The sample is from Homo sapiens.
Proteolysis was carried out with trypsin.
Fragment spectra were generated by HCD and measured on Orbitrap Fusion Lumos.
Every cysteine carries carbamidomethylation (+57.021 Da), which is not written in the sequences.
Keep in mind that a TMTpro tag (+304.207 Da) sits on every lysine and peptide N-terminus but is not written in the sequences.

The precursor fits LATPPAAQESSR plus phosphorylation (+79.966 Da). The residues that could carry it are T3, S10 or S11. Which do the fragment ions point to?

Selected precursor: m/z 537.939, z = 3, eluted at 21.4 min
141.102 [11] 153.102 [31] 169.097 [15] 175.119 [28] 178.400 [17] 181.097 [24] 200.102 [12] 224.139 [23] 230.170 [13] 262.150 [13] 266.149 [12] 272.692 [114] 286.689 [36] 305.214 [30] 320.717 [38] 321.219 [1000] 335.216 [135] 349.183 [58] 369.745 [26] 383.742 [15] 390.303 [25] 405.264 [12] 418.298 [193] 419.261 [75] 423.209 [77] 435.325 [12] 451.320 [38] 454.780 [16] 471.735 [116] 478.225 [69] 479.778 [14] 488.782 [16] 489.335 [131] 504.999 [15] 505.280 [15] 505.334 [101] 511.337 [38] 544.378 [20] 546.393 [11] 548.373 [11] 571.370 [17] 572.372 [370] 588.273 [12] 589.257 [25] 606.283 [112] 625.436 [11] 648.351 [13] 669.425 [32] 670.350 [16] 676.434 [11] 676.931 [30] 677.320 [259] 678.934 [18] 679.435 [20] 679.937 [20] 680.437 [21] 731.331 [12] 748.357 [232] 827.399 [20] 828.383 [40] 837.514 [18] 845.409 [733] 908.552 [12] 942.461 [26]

The evidence from y_6+ at 677.320, y_7+ at 748.357 and y_8+ at 845.409 fits T3 and not S10. Localization to T3 is in line with y_6+ at 677.320, y_7+ at 748.357 and y_8+ at 845.409; localization to S11 is not. T3 is the site: LAT[Phospho]PPAAQESSR.

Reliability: almost certain, 99%
Peak labels: 141.102 is internal PA-CO | 169.097 is internal PA | 175.119 is y_1+ | 200.102 is internal AQ | 262.150 is y_2+ | 266.149 is internal PPA | 305.214 is tag ion | 349.183 is y_3+ | 390.303 is a_1+ | 418.298 is b_1+ | 423.209 is y_8++ | 471.735 is y_9++ | 478.225 is y_4+ | 489.335 is b_2+ | 505.280 is precursor-H3PO4+++ | 572.372 is b_3-H3PO4+ | 588.273 is y_5-H2O+ | 589.257 is y_5-NH3+ | 606.283 is y_5+ | 669.425 is b_4-H3PO4+ | 670.350 is b_3+ | 677.320 is y_6+ | 731.331 is y_7-NH3+ | 748.357 is y_7+ | 827.399 is y_8-H2O+ | 828.383 is y_8-NH3+ | 837.514 is b_6-H3PO4+ | 845.409 is y_8+ | 908.552 is b_7-H3PO4+ | 942.461 is y_9+